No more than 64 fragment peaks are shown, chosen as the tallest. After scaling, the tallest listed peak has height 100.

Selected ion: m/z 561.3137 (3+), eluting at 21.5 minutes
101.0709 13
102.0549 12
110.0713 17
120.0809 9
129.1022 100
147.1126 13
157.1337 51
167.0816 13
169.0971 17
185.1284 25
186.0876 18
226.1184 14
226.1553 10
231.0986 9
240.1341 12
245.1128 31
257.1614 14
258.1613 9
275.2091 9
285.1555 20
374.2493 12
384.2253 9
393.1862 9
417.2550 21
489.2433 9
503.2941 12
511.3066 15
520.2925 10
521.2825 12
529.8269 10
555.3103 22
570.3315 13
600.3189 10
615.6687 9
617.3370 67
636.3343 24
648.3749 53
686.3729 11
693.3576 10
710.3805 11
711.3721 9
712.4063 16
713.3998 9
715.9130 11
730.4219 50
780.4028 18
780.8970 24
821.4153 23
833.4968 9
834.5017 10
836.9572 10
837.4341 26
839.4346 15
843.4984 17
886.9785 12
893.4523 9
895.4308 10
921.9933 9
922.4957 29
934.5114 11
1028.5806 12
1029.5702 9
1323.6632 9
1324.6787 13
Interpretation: EEKPAVGQLLNEARK, 0.99
Calculated mass: 1680.9159 Da
Matched intensity: 48%
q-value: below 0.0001
Species: Akkermansia muciniphila
Neutral mass: 1680.919 Da
Peak identities:
- y1, 147.1126
- y3, 374.2493
- y4, 503.2941
- y5, 617.3370
- y6, 730.4219
- y7, 843.4984
- y9, 1028.5806
- y12++, 648.3749
- b7, 711.3721
- b8, 839.4346
- y1-H2O, 129.1022
- y5-NH3, 600.3189
- y6-H2O, 712.4063
- y6-NH3, 713.3998
- b6-H2O, 636.3343
- b7-H2O, 693.3576
- b8-H2O, 821.4153
- b9-H2O, 934.5114
- a1, 102.0549
- a2, 231.0986
- parent-H2O+++, 555.3103
- int(VGQ), 285.1555
- imm(Q), 101.0709

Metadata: Material from Akkermansia muciniphila ATCC BAA-835 was analysed. The protein sample was treated with trypsin for digestion. Recorded with HCD fragmentation (instrument: Orbitrap Exploris 480).